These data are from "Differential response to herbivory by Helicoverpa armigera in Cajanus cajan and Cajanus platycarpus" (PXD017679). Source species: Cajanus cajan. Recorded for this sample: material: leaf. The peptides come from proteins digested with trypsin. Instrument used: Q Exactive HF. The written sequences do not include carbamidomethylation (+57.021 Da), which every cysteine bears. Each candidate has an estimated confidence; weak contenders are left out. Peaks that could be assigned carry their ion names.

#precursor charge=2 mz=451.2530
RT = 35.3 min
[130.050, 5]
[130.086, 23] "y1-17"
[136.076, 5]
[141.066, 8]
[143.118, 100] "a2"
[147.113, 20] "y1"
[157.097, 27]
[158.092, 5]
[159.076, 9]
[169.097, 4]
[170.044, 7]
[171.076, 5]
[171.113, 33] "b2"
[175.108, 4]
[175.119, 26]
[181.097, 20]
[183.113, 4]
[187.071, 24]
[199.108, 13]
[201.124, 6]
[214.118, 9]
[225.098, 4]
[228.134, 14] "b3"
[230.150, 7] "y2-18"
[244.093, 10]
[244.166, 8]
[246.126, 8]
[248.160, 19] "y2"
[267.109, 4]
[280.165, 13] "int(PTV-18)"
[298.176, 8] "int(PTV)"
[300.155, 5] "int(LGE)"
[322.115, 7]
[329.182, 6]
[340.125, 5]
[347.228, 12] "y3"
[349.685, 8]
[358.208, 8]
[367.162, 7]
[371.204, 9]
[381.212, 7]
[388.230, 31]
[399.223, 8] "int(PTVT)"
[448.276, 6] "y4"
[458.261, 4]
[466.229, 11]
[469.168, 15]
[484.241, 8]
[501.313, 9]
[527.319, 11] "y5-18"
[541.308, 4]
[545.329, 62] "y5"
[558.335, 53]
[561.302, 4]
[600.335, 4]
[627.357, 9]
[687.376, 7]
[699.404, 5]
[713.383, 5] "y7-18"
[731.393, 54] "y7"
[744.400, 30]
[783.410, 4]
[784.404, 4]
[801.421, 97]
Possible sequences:
  GLGEPTVTK	99%
Modified residues: none | Formula: C39H68N10O14 | Theoretical neutral mass: 900.4916 Da | Error: -0.2 ppm | Matched intensity: 41% | Backbone bonds with an ion: 7 of 8 | From protein: glutamate--tRNA ligase (KK1_003859, A0A151SRX7) | Location: 172-180 | Organism: Cajanus cajan | Residues the ladder does not order: G1-L2